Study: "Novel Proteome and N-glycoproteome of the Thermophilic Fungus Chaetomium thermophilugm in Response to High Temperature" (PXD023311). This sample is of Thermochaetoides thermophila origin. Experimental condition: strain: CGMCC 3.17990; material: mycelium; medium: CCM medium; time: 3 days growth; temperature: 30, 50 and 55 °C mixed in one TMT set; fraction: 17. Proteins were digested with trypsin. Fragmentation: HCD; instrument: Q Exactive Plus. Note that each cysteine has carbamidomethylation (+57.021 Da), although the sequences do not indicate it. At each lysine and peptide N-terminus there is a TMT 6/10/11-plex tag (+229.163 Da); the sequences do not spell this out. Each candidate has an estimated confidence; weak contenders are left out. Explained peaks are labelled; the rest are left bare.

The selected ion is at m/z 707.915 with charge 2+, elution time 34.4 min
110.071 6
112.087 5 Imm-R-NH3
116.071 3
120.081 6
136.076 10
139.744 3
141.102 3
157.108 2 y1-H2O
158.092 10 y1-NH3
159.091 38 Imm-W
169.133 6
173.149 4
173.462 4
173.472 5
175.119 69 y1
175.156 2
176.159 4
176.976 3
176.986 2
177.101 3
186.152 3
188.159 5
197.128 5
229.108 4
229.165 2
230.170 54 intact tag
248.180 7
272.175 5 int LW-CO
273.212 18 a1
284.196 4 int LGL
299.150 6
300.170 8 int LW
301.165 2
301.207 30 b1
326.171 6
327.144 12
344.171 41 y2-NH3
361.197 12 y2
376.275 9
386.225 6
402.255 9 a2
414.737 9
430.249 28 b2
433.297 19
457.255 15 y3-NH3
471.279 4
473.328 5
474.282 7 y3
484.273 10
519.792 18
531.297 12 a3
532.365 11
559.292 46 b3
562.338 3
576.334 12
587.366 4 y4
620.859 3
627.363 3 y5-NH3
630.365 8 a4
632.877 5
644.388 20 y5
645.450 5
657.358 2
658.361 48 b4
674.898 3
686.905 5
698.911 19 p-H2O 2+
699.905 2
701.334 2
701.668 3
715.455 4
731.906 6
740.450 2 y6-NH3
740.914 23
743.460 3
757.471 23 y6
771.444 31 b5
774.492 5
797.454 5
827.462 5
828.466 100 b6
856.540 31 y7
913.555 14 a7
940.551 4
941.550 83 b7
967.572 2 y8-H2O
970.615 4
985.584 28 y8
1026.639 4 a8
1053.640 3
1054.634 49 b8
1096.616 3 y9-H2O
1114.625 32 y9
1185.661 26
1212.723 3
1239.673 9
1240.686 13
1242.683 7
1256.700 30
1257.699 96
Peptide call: AEEVLGLLWR
P(correct): 0.99
PTMs: only the fixed ones
Chemical formula: C63[13C]4H108N15[15N]O17
Calculated monoisotopic mass: 1413.8183 Da
Cleavages seen: 9 of 9
From protein: Aminopeptidase-like protein (CTHT_0067260, G0SGR2)
Taxon: Chaetomium thermophilum
Precursor neutral mass: 1413.815 Da
Residues whose order the peaks leave open: none